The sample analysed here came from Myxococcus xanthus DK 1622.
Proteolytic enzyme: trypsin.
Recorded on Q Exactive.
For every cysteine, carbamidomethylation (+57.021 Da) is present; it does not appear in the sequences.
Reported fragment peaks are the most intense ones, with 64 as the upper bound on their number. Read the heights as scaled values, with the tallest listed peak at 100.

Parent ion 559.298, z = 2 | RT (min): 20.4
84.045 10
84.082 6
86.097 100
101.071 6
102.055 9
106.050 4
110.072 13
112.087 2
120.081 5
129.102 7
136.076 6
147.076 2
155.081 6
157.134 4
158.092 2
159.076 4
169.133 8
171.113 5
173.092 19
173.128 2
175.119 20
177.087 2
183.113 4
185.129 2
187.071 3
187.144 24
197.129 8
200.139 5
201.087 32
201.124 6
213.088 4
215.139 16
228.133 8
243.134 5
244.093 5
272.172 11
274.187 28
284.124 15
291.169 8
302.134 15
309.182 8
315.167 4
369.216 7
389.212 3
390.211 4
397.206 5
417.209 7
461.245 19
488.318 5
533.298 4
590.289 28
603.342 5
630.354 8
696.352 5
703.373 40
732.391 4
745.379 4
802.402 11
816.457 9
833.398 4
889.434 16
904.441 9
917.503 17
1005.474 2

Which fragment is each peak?
immonium L/I = 86.097, y6 = 703.373, b2 = 201.087, y5 = 590.289, y1 = 175.119, a2 = 173.092, y4 = 461.245, y8 = 917.503, b3-H2O = 284.124, b3 = 302.134, immonium E-H2O = 84.045, y7 = 816.457, immonium E = 102.055, immonium Q = 101.071, int. LE = 243.134, b4-H2O = 397.206, y3 = 390.211, y1-NH3 = 158.092, immonium R-NH3 = 112.087

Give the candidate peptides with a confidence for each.
AETLLEAQSR
Probability correct: 99%
Apparently also in the isolation window: LTGDEDLTVR/2 at m/z 559.79, with b2 = 215.139, y2 = 274.187, y4 = 488.318, y5 = 603.342, y6 = 732.391, y8 = 904.441